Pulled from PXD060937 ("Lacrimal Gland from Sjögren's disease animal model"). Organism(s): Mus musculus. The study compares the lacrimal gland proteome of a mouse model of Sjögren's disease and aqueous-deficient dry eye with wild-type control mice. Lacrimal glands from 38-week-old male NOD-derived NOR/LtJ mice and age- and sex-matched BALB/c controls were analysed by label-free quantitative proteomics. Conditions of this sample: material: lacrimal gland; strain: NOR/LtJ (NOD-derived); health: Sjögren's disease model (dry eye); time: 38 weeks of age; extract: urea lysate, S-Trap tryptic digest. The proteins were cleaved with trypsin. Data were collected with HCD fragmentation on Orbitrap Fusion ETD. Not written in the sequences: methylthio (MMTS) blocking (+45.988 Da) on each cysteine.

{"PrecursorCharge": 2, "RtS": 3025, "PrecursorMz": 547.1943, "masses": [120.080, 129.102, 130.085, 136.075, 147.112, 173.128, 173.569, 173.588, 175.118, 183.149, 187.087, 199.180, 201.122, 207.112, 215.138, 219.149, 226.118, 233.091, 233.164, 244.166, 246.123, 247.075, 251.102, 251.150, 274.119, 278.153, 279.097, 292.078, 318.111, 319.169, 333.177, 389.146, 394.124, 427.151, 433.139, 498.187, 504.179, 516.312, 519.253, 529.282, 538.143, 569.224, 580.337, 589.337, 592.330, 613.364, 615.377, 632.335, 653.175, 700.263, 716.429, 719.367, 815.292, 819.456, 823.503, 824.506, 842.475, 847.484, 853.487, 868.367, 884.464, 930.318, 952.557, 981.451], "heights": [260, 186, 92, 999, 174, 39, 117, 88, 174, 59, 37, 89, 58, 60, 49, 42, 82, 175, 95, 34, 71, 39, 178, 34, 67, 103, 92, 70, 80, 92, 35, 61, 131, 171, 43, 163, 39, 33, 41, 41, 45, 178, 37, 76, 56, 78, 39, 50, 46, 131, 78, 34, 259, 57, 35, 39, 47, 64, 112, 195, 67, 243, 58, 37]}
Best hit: YDDMAACMK (confidence 0.99)
Calculated mass: 1092.3748 Da | Precursor error: -0.7 ppm | Share of listed intensity explained: 53% | Bond coverage: 8 of 8 | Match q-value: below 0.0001 | Order not shown by the fragments: none
Peak assignments:
m/z 147.112: y1
m/z 278.153: y2
m/z 427.151: y3
m/z 498.187: y4
m/z 569.224: y5
m/z 700.263: y6
m/z 815.292: y7
m/z 930.318: y8
m/z 279.097: b2
m/z 394.124: b3
m/z 129.102: y1-H2O
m/z 130.085: y1-NH3
m/z 251.102: a2
m/z 247.075: internal DM
m/z 274.119: internal MAA
m/z 292.078: internal AAC
m/z 318.111: internal DMA
m/z 389.146: internal DMAA
m/z 433.139: internal DDMA
m/z 136.075: Imm-Y
Looks chimeric with: FLSDPQVHTVLVER [z=3] - y1 175.118, y4 516.312, y5 615.377, y6 716.429, y7 853.487, y8 952.557